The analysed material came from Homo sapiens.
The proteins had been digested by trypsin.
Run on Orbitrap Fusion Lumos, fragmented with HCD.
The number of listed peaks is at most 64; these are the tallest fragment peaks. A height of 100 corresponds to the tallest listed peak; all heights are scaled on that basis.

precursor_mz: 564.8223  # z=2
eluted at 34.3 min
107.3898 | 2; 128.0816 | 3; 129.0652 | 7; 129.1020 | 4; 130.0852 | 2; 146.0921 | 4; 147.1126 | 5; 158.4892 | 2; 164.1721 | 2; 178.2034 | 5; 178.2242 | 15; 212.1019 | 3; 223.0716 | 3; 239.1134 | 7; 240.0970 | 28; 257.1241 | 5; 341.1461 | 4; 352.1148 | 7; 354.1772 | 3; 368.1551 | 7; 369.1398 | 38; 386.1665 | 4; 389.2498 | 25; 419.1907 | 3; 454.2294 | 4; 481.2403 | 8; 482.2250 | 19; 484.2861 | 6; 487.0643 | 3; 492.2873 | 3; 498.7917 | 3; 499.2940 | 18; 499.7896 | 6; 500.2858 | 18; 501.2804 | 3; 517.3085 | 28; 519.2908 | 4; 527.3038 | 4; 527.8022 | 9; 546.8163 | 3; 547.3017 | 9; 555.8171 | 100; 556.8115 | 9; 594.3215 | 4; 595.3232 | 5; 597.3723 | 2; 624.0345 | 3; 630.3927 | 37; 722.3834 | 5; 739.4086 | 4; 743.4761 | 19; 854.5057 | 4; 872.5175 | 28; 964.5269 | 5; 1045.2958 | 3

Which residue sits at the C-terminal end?
Lysine (K)

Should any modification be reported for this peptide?
Yes: a diglycine remnant of ubiquitin on K7.

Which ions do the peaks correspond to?
y1 147.1126, y2 389.2498, y3 517.3085, y4 630.3927, y5 743.4761, y6 872.5175, b2 257.1241, b3 386.1665, y1-H2O 129.1020, y1-NH3 130.0852, y3-NH3 500.2858, y6-H2O 854.5057, b2-H2O 239.1134, b2-NH3 240.0970, b3-H2O 368.1551, b3-NH3 369.1398, b4-H2O 481.2403, b4-NH3 482.2250, b5-H2O 594.3215, b6-H2O 722.3834, b7-H2O 964.5269, precursor-H2O++ 555.8171, int IQK[+114.0429] 484.2861, int LIQK[+114.0429] 597.3723

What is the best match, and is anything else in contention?
QQELIQK[+114.0429]K - 99%